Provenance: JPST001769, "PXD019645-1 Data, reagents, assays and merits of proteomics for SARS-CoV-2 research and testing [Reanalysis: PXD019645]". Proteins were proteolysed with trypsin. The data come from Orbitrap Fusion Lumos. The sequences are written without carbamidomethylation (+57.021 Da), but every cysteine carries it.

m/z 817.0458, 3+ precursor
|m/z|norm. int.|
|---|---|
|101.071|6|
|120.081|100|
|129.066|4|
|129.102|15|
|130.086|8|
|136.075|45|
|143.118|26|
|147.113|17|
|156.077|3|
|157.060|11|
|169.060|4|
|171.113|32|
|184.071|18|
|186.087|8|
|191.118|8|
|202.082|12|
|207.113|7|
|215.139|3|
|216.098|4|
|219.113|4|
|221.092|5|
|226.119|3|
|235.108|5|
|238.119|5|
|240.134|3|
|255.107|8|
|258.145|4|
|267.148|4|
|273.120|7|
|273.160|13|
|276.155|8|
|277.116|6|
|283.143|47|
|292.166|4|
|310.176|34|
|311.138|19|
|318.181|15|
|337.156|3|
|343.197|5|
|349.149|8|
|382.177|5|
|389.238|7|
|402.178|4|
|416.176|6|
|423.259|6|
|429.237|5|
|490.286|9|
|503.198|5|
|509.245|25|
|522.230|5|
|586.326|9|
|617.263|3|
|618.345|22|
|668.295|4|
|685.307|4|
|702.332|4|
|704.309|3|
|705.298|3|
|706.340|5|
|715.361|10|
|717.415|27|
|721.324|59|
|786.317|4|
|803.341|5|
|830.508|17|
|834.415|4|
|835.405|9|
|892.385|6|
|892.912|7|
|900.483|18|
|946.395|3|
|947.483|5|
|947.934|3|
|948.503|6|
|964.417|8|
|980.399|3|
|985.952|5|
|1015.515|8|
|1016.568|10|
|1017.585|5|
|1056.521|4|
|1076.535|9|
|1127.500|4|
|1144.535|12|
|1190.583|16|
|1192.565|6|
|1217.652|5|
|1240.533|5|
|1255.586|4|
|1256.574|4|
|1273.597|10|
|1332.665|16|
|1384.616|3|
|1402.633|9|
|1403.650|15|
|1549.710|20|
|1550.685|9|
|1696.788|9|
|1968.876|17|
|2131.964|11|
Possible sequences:
- VAFYGQSFFEEEDGKEYIYK	0.99
PTMs: none | Formula: C116H157N23O36 | Calculated monoisotopic mass: 2448.1162 Da | Precursor mass error: -0.2 ppm | Explained intensity: 44% | Cleavages seen: 15 of 19 | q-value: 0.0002 | Precursor neutral mass: 2448.116 Da
Peak identities:
imm. Q	101.071
imm. F	120.081
y1-18	129.102
y1-17	130.086
imm. Y	136.075
a2	143.118
y1	147.113
b2	171.113
internal GQS-18	255.107
internal GQS	273.120
y2-18	292.166
y2	310.176
b3	318.181
internal YGQ	349.149
internal AFY	382.177
y3	423.259
y4	586.326
y5	715.361
y7	900.483
y15-17(2+)	947.934
y8	1015.515
y9	1144.535
y10-18	1255.586
y10-17	1256.574
y10	1273.597
y11-18	1384.616
y11	1402.633
y12	1549.710
y13	1696.788
y16	1968.876
y17	2131.964